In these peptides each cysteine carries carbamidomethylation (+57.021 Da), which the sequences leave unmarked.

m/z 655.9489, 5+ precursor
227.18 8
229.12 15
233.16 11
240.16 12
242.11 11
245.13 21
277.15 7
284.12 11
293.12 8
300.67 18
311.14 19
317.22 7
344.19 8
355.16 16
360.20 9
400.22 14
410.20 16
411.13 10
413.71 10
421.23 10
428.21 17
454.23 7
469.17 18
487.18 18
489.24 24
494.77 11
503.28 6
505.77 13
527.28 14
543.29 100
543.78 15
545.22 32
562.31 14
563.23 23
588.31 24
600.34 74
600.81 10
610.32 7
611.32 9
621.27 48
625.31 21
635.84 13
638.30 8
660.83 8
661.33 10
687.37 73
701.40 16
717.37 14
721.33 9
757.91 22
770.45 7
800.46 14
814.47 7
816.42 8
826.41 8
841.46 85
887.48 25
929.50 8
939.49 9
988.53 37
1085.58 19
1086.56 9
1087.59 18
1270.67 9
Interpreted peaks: int PGS at 242.11, int PGE at 284.12, y6++ at 300.67, y3 at 317.22, y7++ at 344.19, int PGEA at 355.16, int PGSSV at 428.21, int PGEAV at 454.23, y10++ at 494.77, y5 at 503.28, b9++ at 505.77, int PGSSVV at 527.28, b10++ at 562.31, y6 at 600.34, b11++ at 635.84, y7 at 687.37, b12++ at 717.37, y16++ at 757.91, y8 at 800.46, y9 at 887.48, y10 at 988.53, y11 at 1087.59, b11 at 1270.67
Possible identities: {"IAPTKNEQQLFYISQPGSSVVTSLSPGEAVK": "probable, 90%"}
Elemental formula: C146H235N37O48 | Theoretical neutral mass: 3274.7085 Da | Matched intensity: 38% | Protein's organism: Homo sapiens | Neutral mass: 3274.708 Da | Order not shown by the fragments: I1-Q9, I13-Q15, P16-V20, G27-E28, A29-K31

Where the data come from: Organism of origin: Homo sapiens. MRN (Expi293F) with 80 bp dsDNA, ATP and ATM crosslinked with BS3, SDS-PAGE, in-gel trypsin digestion, C18 StageTips; EASY-nLC 1200 55 cm C18 column, Orbitrap Exploris 480 DDA top10, stepped HCD; xiSEARCH crosslink search. The sample: material: purified recombinant MRN complex with ATM and DNA; strain: Expi293F (expression host); treatment: BS3 crosslinking with 80 bp dsDNA, ATP and ATM; extract: in-gel trypsin digest. Digested with trypsin. Note that the instrument was Orbitrap Exploris 480. Charge deconvolution was applied to those fragments whose charge was readable.